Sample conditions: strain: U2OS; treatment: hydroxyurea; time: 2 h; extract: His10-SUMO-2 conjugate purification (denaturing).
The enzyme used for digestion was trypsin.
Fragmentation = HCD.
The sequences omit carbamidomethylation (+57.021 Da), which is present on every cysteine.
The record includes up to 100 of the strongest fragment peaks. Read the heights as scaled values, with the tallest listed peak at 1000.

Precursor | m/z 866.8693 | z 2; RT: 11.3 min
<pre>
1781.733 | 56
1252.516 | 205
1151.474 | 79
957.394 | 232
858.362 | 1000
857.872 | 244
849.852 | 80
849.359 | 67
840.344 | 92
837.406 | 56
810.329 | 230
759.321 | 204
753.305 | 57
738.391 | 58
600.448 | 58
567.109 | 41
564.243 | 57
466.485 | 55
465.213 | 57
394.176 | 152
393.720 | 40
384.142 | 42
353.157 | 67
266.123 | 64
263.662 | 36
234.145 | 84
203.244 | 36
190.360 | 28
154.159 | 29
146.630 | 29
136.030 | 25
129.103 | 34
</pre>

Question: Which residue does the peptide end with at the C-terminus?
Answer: K, that is, lysine.

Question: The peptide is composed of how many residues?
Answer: Peptide length = 15 residues.

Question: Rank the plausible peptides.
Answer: QSHQTGHFGCQACSK
Posterior probability: 99%
Other candidates: n/a

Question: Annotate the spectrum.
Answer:
mz,ion
234.145,y2
394.176,y3
465.213,y4
753.305,y6
810.329,y7
957.394,y8
1151.474,y10
1252.516,y11
759.321,y13 2+
353.157,b3
129.103,y1-H2O
857.872,precursor-H2O 2+
858.362,precursor-NH3 2+
266.123,int HQ

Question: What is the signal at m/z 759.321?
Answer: The annotation at m/z 759.321 is y13 2+, which stands for the last 13 residues (HQTGHFGCQACSK), charge 2+.

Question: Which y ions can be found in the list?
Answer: y2, y3, y4, y6, y7, y8, y10, y11 and y13.